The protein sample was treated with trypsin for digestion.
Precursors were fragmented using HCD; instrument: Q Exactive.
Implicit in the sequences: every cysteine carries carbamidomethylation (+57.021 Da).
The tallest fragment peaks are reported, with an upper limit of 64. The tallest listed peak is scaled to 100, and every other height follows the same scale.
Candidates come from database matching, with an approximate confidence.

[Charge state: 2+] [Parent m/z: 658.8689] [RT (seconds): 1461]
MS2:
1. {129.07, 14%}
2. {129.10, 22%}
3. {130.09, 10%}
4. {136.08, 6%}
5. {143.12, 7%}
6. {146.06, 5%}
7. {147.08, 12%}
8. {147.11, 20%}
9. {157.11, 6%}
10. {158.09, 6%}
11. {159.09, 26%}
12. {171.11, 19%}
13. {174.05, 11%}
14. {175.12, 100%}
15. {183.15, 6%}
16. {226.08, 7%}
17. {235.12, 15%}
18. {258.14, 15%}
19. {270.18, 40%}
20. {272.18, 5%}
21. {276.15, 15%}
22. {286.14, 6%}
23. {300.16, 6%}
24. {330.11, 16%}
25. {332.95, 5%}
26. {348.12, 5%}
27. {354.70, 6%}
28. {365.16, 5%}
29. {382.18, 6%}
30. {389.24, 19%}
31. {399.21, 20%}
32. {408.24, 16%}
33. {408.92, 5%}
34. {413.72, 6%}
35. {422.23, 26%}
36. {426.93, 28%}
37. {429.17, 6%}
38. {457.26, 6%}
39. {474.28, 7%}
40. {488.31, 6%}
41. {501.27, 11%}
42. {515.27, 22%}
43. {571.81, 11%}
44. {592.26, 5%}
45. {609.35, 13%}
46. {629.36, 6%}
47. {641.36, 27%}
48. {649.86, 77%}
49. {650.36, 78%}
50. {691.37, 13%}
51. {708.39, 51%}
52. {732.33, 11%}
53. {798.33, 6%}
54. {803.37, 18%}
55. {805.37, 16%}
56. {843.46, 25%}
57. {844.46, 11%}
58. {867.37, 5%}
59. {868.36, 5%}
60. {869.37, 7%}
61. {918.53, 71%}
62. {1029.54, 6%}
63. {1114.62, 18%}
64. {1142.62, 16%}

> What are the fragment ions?
175.12 = y1 +R, 474.28 = y3 +WI, 708.39 = y5 +PH, 354.70 = y5 2+, 918.53 = y7 +PI, 399.21 = b3 +QNR, 609.35 = b5 +PI, 843.46 = b7 +PH, 422.23 = b7 2+, 1029.54 = b8 +W, 515.27 = b8 2+, 1142.62 = b9 +I, 571.81 = b9 2+, 157.11 = y1-H2O, 158.09 = y1-NH3, 457.26 = y3-NH3, 691.37 = y5-NH3, 226.08 = b2-NH3, 382.18 = b3-NH3, 413.72 = b7-NH3 2+, 1114.62 = a9, 649.86 = precursor-H2O 2+, 650.36 = precursor-NH3 2+, 235.12 = int(PH), 159.09 = imm W

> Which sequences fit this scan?
1. QNRPIPHWIR (confidence 0.99)

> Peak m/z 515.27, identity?
Identity of m/z 515.27: b8 2+ - the first 8 residues (QNRPIPHW), charge 2+.

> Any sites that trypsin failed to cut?
The peptide contains none.

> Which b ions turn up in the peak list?
b3, b5, b7, b8 and b9.